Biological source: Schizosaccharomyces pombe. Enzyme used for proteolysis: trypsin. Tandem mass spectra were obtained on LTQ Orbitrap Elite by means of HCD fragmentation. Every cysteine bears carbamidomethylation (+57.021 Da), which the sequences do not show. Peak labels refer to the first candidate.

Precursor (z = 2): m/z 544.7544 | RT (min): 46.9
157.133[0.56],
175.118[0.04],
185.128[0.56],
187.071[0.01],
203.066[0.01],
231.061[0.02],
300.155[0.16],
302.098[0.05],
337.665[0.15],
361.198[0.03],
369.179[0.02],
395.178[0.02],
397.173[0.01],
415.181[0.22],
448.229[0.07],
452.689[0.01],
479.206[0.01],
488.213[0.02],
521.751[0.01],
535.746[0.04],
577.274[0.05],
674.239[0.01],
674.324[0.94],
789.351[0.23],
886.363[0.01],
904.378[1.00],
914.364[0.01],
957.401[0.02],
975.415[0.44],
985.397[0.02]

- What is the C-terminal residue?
  Arginine, symbol R.

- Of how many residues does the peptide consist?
  It contains 9 residues.

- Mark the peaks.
  175.118: y_1 +R | 361.198: y_2 +W | 448.229: y_3 +S | 577.274: y_4 +E | 674.324: y_5 +P | 337.665: y_5++ | 789.351: y_6 +D | 395.178: y_6++ | 904.378: y_7 +D | 452.689: y_7++ | 975.415: y_8 +A | 488.213: y_8++ | 185.128: b_2 +LA | 300.155: b_3 +D | 415.181: b_4 +D | 886.363: y_7-H2O | 957.401: y_8-H2O | 479.206: y_8-H2O++ | 397.173: b_4-H2O | 157.133: a_2 | 535.746: precursor-H2O++ | 187.071: internal AD | 203.066: internal DD-CO | 231.061: internal DD | 302.098: internal ADD

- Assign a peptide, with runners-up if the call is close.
  LADDPESWR (confidence 0.99)

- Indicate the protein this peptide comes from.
  Pre-mRNA-splicing factor ATP-dependent RNA helicase-like protein cdc28 (cdc28, Q10752), residues 221 to 229.